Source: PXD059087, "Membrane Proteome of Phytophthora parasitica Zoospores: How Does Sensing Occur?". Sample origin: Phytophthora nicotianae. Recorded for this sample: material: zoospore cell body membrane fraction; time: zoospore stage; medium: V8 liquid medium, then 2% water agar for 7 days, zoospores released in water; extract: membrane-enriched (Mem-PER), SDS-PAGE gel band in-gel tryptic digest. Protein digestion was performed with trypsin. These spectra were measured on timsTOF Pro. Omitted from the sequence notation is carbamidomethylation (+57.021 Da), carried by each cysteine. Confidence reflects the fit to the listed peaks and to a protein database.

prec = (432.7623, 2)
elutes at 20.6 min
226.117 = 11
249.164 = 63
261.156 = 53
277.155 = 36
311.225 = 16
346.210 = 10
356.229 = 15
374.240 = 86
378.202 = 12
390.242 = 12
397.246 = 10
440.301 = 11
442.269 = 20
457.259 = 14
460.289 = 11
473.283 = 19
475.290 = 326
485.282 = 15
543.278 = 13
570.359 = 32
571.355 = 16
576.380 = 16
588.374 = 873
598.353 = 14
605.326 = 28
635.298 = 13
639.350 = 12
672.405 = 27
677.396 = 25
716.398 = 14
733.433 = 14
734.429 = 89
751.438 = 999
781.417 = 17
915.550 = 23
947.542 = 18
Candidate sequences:
1. IYITLNK	near certain
Theoretical neutral mass: 863.5117 Da | Intensity explained: 86% | Cleavages seen: 5 of 6 | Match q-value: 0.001 | Observed mass: 863.510 Da | Order taken from the database: N6-K7
Peak annotations:
* 249.164 = a2
* 261.156 = y2
* 277.155 = b2
* 356.229 = y3-H2O
* 374.240 = y3
* 378.202 = YIT internal
* 390.242 = b3
* 442.269 = ITLN internal
* 473.283 = b4-H2O
* 475.290 = y4
* 570.359 = y5-H2O
* 571.355 = y5-NH3
* 588.374 = y5
* 733.433 = y6-H2O
* 751.438 = y6